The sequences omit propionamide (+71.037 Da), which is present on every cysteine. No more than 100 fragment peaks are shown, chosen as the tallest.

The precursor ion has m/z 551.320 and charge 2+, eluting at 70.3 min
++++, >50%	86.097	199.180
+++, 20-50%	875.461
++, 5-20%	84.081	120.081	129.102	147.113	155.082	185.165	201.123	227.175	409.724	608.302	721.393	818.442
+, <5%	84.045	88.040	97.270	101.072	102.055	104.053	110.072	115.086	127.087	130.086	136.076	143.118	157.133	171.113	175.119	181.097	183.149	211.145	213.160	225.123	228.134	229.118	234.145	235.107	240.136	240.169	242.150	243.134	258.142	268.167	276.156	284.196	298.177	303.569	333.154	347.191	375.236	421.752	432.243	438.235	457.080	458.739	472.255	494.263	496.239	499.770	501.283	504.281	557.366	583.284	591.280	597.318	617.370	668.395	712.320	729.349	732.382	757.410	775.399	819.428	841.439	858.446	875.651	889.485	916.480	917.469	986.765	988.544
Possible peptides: {"LLGPINFAEK": 0.99}
Modifications: none | Elemental formula: C52H84N12O14 | Theoretical neutral mass: 1100.6230 Da | Matched intensity: 77% | Backbone bonds with an ion: 9 of 9 | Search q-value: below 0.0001 | Protein: Solute carrier family 13 member 2 (SLC13A2, A0AAA9TIC9) | Position in protein: 321-330 | Taxon: Bos taurus | Measured neutral mass: 1100.625 Da | Residues whose order the peaks leave open: none
Peak identities: 86.097 imm(L/I), 199.180 a(2), 875.461 y(8), 227.175 b(2), 409.724 y(7)²⁺, 608.302 y(5), 147.113 y(1), 155.082 internal GP, 818.442 y(7), 129.102 y(1)-H2O, 120.081 imm(F), 84.081 imm(K-NH3), 721.393 y(6), 127.087 internal GP-CO, 988.544 y(9), 438.235 y(8)²⁺, 183.149 internal PI-CO, 494.263 y(4), 211.145 internal PI, 284.196 b(3), 130.086 y(1)-NH3, 84.045 imm(E-H2O), 347.191 y(3), 102.055 imm(E), 276.156 y(2), 258.142 y(2)-H2O, 143.118 internal LG-CO, 591.280 y(5)-NH3, 171.113 internal LG, 228.134 internal IN, 333.154 internal NFA, 268.167 internal LGP, 472.255 internal PINF

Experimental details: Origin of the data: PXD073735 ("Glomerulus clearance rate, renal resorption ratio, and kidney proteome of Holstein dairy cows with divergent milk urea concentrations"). The sample under study is from Bos taurus. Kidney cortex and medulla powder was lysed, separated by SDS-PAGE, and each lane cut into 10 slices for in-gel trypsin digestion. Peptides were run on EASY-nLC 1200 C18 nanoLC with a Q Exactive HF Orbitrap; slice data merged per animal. The sample: strain: German Holstein; material: kidney cortex and medulla; medium: total mixed ration, 15% crude protein. Digestion enzyme: trypsin. The instrument was Q Exactive HF.